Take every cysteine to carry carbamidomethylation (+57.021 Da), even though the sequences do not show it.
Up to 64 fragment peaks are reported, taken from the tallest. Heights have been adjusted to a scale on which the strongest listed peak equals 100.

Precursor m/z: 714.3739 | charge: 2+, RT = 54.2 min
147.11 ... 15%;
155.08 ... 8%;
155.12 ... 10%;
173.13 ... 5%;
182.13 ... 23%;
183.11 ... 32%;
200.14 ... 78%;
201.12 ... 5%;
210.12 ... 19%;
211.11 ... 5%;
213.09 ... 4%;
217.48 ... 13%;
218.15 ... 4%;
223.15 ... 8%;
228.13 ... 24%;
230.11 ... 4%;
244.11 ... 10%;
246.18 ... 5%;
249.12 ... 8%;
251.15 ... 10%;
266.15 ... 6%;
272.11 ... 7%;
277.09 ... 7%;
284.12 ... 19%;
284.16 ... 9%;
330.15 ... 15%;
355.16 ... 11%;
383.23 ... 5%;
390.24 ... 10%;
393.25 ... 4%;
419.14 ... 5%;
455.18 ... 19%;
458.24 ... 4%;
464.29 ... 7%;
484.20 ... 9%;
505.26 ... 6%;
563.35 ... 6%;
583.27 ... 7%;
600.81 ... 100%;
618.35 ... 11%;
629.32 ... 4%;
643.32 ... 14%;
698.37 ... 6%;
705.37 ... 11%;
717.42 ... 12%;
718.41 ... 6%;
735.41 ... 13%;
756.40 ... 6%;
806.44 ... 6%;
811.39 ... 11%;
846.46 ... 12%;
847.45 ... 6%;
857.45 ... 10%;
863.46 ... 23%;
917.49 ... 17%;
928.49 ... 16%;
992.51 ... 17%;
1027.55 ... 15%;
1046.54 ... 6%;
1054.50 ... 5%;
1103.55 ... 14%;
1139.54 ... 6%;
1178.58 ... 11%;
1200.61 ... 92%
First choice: QVPGEAEVLDTAAK
Conf.: 0.99
Mods: none | Chemical formula: C61H102N16O23 | Calculated monoisotopic mass: 1426.7304 Da | Mass error: +2.0 ppm | Matched intensity: 55% | Bonds covered: 11 of 13 | Protein: Zinc finger CCHC domain-containing protein 8 (ZCCHC8, F1MM78) | Stretches of unproven order: Q1-V2, T11-A12
Fragment assignments: 147.11 y1, 155.08 internal PG, 200.14 a2, 201.12 y2-NH3, 210.12 b2-H2O, 211.11 b2-NH3, 218.15 y2, 228.13 b2, 284.12 internal PGE, 355.16 internal PGEA, 390.24 y4, 484.20 internal PGEAE, 505.26 y5, 583.27 internal PGEAEV, 600.81 y12++, 618.35 y6, 705.37 precursor-H2O++, 717.42 y7, 846.46 y8, 917.49 y9, 1046.54 y10, 1103.55 y11, 1200.61 y12

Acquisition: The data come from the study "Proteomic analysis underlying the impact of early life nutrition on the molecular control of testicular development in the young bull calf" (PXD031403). Organism: Bos taurus. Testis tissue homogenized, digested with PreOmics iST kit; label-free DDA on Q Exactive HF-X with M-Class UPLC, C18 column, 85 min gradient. Conditions of this sample: material: testes parenchyma. Digestion of the proteins employed trypsin. Fragment ions were generated by HCD.